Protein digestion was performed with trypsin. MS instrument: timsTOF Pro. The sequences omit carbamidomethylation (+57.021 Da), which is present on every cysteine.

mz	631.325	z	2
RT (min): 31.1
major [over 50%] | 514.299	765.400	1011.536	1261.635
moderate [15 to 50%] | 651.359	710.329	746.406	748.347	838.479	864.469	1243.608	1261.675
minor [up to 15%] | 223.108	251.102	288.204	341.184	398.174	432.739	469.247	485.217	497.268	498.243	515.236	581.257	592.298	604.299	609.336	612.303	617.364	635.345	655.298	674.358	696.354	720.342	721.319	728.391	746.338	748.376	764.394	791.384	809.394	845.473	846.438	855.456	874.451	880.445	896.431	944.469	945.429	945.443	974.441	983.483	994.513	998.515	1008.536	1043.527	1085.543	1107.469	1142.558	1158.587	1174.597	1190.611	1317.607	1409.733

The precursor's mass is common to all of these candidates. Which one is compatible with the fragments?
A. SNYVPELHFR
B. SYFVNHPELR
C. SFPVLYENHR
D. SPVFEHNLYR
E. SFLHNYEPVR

Answer: B, SYFVNHPELR. Series b and y, matched ions: 1 for A, 12 for B, 1 for C, 1 for D and 1 for E.

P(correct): 99%
Fragment matches: 223.108 is a2; 251.102 is b2; 288.204 is y2; 398.174 is b3; 432.739 is y7^2; 497.268 is y4-NH3; 498.243 is int FVNH; 514.299 is y4; 651.359 is y5; 748.347 is b6; 748.376 is y6-NH3; 765.400 is y6; 864.469 is y7; 974.441 is b8; 994.513 is y8-NH3; 1011.536 is y8; 1174.597 is y9; 1261.635 is parent